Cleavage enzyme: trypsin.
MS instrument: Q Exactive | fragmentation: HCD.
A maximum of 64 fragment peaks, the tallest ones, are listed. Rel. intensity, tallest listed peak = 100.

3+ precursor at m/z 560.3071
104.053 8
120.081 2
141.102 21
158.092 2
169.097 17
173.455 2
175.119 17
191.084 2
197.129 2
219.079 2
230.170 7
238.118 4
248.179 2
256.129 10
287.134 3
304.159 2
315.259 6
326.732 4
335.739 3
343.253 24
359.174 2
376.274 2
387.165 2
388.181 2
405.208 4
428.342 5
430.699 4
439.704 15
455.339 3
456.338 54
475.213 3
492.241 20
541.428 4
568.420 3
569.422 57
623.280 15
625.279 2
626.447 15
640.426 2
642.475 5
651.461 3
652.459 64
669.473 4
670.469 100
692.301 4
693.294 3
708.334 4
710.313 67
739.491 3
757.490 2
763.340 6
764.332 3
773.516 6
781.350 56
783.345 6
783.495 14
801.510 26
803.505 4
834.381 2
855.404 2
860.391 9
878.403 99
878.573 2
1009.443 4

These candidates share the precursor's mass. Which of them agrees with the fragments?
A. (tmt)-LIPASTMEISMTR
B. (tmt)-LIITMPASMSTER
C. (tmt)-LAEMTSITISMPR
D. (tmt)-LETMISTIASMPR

Answer: B
The number of matched b and y ions is 3 for A, 15 for B, 2 for C and 2 for D.

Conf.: high
Ion assignments:
| m/z | ion |
|---|---|
| 175.12 | y1 |
| 304.16 | y2 |
| 405.21 | y3 |
| 492.24 | y4 |
| 623.28 | y5 |
| 710.31 | y6 |
| 781.35 | y7 |
| 878.40 | y8 |
| 439.70 | y8(2+) |
| 1009.44 | y9 |
| 343.25 | b1 |
| 456.34 | b2 |
| 569.42 | b3 |
| 670.47 | b4 |
| 801.51 | b5 |
| 158.09 | y1-NH3 |
| 287.13 | y2-NH3 |
| 388.18 | y3-NH3 |
| 475.21 | y4-NH3 |
| 692.30 | y6-H2O |
| 763.34 | y7-H2O |
| 860.39 | y8-H2O |
| 430.70 | y8-H2O(2+) |
| 652.46 | b4-H2O |
| 783.50 | b5-H2O |
| 315.26 | a1 |
| 428.34 | a2 |
| 541.43 | a3 |
| 642.48 | a4 |
| 773.52 | a5 |
| 141.10 | internal PA-CO |
| 169.10 | internal PA |
| 191.08 | internal SM-CO |
| 219.08 | internal SM |
| 238.12 | internal PAS-H2O |
| 256.13 | internal PAS |
| 104.05 | Imm-M |
| 230.17 | tag ion |